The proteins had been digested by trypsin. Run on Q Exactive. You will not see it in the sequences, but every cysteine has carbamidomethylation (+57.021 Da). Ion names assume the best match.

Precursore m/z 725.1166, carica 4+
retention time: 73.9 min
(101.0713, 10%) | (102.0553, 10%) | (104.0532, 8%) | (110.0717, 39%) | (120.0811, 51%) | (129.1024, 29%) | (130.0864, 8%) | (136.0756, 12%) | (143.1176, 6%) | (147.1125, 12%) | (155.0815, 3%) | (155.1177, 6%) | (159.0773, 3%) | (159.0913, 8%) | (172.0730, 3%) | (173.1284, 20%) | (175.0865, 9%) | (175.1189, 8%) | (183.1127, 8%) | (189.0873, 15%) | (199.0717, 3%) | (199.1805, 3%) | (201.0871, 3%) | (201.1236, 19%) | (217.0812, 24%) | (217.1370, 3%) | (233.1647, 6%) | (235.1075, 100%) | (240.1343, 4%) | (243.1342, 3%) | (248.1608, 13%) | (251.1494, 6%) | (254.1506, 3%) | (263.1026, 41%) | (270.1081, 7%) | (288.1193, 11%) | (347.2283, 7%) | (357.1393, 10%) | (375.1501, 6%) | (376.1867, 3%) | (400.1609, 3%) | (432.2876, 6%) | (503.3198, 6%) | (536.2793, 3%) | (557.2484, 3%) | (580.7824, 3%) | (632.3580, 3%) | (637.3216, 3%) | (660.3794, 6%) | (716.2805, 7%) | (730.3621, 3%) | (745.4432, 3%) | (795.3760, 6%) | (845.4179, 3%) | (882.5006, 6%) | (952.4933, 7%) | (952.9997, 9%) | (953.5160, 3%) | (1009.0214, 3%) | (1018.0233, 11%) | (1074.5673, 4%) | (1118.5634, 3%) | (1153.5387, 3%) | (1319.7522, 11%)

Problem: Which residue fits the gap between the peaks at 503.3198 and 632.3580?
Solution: The difference is 129.0382, which corresponds to glutamate (E), residue mass 129.0426.

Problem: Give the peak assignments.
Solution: 147.1125 y1+ +K; 248.1608 y2+ +T; 347.2283 y3+ +V; 503.3198 y5+ +GV; 632.3580 y6+ +E; 745.4432 y7+ +L; 882.5006 y8+ +H; 1319.7522 y12+; 660.3794 y12++; 952.4933 y17++; 1018.0233 y18++ +M; 1074.5673 y19++ +I; 263.1026 b2+ +DF; 376.1867 b3+ +L; 129.1024 y1-H2O+; 130.0864 y1-NH3+; 1009.0214 y18-H2O++; 235.1075 a2+; 159.0773 AS internal; 173.1284 LS-CO internal; 183.1127 LS-H2O internal; 189.0873 SE-CO internal; 199.0717 SE-H2O internal; 201.0871 EA internal; 201.1236 LS internal; 217.0812 SE internal; 243.1342 LE internal; 251.1494 IH internal; 270.1081 SEA-H2O internal; 288.1193 SEA internal; 375.1501 SEAS internal; 400.1609 FDH internal; 101.0713 imm(Q); 102.0553 imm(E); 104.0532 imm(M); 110.0717 imm(H); 120.0811 imm(F); 952.9997 y17++ 13C

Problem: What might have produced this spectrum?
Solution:
1. DFLSEASIMGQFDHPNIIHLEGVVTK - 99%

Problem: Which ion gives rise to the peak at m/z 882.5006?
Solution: The ion y8+ gives the peak at m/z 882.5006; it corresponds to the last 8 residues (HLEGVVTK), charge 1+.

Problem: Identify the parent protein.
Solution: Ephrin type-A receptor 4 (Epha4, Q03137), residues 666 to 691.

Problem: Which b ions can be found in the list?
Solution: b2 and b3.